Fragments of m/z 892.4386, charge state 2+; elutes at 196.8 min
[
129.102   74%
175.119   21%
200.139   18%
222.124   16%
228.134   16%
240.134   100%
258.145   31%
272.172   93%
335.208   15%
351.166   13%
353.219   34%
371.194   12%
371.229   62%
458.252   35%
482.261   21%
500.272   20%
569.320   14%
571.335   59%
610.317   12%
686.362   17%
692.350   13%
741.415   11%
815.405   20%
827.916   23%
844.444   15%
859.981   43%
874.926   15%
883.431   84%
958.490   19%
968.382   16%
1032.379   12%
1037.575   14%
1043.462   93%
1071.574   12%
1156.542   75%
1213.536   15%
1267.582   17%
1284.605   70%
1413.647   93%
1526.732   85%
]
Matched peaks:
175.12 → y1
240.13 → b2-H2O
258.15 → b2
272.17 → y2
353.22 → b3-H2O
371.19 → internal LEQ
371.23 → b3
458.25 → y3
482.26 → b4-H2O
500.27 → b4
571.34 → y4
610.32 → b5-H2O
686.36 → y5
741.42 → b6
815.41 → y6
827.92 → y12^2
883.43 → precursor-H2O^2
1043.46 → y7
1156.54 → y8
1213.54 → b9
1267.58 → y9-NH3
1284.61 → y9
1413.65 → y10
1526.73 → y11
Candidates, best first:
1) EKLEQLC(nem)EDLWPR | confident
Mods: N-ethylmaleimide on C7
Precursor neutral mass: 1782.863 Da

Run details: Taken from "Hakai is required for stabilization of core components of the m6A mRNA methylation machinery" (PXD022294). Species: Drosophila melanogaster. Recorded for this sample: strain: S2R+; material: cells; genotype: control knockdown (lacZ dsRNA). Protease for the digest: trypsin. Spectra from Q Exactive Plus, fragmentation method HCD.